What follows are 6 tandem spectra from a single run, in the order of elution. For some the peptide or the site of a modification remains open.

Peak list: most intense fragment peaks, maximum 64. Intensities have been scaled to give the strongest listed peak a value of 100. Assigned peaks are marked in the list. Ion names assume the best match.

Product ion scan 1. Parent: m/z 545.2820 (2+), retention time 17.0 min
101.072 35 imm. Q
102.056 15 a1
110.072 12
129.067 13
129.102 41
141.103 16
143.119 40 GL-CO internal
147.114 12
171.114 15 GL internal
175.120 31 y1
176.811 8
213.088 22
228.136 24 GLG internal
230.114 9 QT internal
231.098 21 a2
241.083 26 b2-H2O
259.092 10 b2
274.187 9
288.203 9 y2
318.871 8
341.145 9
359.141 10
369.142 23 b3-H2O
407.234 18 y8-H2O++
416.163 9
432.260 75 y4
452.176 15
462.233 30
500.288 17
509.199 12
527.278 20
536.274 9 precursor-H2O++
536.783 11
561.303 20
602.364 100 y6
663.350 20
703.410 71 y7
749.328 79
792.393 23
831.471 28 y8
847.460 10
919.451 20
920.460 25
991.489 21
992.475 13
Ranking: {"EEQTGLGSIR": 0.95}
Formula: C44H76N14O18
Monoisotopic mass: 1088.5462 Da
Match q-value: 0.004
Source protein: Uncharacterized conserved protein YloU, alkaline shock protein (Asp23) family (SAMN02745218_01910, A0A1M5AHA0)
Location: 10-19

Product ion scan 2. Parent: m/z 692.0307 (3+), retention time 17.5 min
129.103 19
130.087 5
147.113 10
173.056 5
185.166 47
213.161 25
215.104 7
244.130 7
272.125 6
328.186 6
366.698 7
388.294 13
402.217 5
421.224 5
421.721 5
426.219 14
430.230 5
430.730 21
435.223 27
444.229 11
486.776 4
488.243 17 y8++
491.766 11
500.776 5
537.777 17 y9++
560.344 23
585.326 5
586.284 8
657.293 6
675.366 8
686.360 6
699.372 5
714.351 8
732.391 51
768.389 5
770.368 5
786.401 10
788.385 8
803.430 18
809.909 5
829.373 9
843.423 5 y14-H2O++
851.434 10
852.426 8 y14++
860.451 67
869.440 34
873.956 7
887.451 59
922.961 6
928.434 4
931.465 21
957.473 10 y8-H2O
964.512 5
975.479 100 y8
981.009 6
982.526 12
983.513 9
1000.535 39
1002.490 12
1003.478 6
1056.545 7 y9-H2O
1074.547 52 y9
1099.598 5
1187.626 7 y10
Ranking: {"IEKEMQQIVQEDLPFAR": 0.35}

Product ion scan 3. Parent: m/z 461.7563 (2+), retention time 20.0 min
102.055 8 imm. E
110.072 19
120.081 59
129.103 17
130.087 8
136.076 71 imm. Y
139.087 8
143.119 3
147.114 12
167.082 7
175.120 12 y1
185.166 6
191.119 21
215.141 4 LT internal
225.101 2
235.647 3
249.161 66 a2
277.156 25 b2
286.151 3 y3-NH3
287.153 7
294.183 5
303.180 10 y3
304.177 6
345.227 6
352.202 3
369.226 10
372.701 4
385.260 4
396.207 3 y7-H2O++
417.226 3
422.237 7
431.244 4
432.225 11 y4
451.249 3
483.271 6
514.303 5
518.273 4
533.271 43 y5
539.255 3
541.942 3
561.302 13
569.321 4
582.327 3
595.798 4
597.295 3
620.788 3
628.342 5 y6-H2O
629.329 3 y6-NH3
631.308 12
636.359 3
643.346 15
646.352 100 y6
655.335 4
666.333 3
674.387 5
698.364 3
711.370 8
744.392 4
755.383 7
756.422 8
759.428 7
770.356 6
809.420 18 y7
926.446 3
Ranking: {"LYLTEAGR": 0.95}
Formula: C41H67N11O13
Monoisotopic mass: 921.4920 Da
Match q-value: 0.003
Source protein: MarR family transcriptional regulator (C3Y92_16300, A0A4P6HTD8)
Location: 99-106
Apparently also in the isolation window: KAEPVGEITDAVR (3+, m/z 462.26): y3 345.227, y5 561.302, b6 582.327, y6 674.387, b7 711.370

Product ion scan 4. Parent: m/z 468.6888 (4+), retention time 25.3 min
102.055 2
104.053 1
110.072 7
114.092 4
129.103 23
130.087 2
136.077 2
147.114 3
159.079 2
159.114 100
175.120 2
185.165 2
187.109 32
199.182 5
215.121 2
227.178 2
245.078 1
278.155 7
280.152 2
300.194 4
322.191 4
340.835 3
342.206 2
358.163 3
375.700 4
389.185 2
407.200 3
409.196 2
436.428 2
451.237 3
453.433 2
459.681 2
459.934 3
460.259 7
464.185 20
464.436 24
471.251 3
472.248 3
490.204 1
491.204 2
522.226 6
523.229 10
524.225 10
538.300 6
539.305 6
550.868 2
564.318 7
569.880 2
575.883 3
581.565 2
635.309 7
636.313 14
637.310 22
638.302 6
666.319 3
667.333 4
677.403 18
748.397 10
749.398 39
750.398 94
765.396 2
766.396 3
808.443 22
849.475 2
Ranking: unassigned

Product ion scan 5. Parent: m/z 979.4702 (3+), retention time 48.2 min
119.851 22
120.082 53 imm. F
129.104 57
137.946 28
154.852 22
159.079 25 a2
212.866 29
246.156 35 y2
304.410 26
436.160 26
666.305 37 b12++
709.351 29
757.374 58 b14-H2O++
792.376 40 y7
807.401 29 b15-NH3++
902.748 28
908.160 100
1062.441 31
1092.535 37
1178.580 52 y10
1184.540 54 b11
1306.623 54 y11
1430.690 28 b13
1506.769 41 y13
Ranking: {"DAAPARDPFENFVTVQSLWDTQMAAR": 0.90}
Formula: C129H194N36O41S
Monoisotopic mass: 2935.3923 Da
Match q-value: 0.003
Source protein: Iron-regulated protein (C3Y92_07675, A0A4P6HIW5)
Location: 293-318

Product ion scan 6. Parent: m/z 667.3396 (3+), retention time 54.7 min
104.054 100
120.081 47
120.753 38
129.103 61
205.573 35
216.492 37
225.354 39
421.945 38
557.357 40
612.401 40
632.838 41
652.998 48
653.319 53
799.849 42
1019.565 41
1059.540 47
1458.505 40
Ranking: no reliable match

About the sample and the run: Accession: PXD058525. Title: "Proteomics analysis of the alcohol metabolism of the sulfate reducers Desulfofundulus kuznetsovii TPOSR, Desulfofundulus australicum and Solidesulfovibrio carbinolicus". Conditions of this sample: material: cells; genotype: wild type; treatment: electron donor: methanol; dose: 20 mM; medium: sulfate basal medium with cobalt and vitamin B12; time: mid-exponential phase. Digestion was done with trypsin. Run on Orbitrap Exploris 480, fragmented with HCD.